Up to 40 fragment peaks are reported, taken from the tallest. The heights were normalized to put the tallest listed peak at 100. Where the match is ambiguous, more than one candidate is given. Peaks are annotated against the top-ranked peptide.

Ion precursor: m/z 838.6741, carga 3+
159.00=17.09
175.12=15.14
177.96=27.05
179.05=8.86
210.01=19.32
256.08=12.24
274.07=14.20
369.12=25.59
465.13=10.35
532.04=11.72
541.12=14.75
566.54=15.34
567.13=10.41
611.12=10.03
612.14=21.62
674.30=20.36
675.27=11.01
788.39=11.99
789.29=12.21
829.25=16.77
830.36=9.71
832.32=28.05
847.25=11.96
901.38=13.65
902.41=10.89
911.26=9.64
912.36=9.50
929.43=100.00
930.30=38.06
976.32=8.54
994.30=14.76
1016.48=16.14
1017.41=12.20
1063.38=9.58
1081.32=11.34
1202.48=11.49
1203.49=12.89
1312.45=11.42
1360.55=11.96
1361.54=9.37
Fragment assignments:
y1 +R 175.12
y3 +GH 369.12
y6 +AGD 612.14
y8 +GY 832.32
y9 +P 929.43
y9++ 465.13
y11 +C(cam)L 1202.48
b8 847.25
b9 +F 994.30
b10 +S 1081.32
b12 +C(cam)A 1312.45
y9-H2O 911.26
b8-H2O 829.25
b9-H2O 976.32
b10-H2O 1063.38
y5 or b10++ 541.12
b8-H2O isotope 830.36
y9 isotope 930.30
Matches:
1. C(pyrocam)IHHGDGSFSC(cam)AC(cam)LPGYAGDGHR 35%
2. none of these 65%

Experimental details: Protein cleavage by trypsin. Fragment ions were generated by HCD. Expect fragment mass errors of up to 0.5 m/z.